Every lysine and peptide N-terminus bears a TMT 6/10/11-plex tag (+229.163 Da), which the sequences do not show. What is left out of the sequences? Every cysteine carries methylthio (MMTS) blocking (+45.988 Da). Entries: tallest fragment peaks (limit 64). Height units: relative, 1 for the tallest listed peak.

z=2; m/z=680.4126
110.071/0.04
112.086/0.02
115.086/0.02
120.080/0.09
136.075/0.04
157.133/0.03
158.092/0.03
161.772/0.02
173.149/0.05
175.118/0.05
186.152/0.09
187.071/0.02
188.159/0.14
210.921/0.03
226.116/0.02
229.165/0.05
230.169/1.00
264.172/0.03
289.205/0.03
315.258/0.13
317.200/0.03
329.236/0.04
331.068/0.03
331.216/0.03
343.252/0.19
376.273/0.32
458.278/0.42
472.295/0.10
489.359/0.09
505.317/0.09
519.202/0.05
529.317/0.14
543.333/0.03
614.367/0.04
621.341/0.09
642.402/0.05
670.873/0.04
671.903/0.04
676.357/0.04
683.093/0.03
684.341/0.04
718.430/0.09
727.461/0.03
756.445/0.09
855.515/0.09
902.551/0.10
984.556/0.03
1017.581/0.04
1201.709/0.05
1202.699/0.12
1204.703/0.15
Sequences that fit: {"LDAINVEK": "99%"}
PTMs: only the fixed ones | Calculated monoisotopic mass: 1358.8175 Da | Mass error: -5.0 ppm | Intensity explained: 61% | Observed mass: 1358.811 Da
Annotation: intact tag (230.17); a1 (315.26); b1 (343.25); y1 (376.27); b2 (458.28); y2 (505.32); b3 (529.32); b4 (642.40); prec-NH3^2 (671.90); y4 (718.43); b5 (756.45); b6 (855.52); y6 (902.55); b7 (984.56); y7 (1017.58)

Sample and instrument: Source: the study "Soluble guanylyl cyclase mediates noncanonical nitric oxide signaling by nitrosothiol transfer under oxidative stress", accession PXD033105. Organisms in this study: Mus musculus and Rattus norvegicus. Enzyme used for proteolysis: trypsin. MS/MS acquired on Q Exactive HF.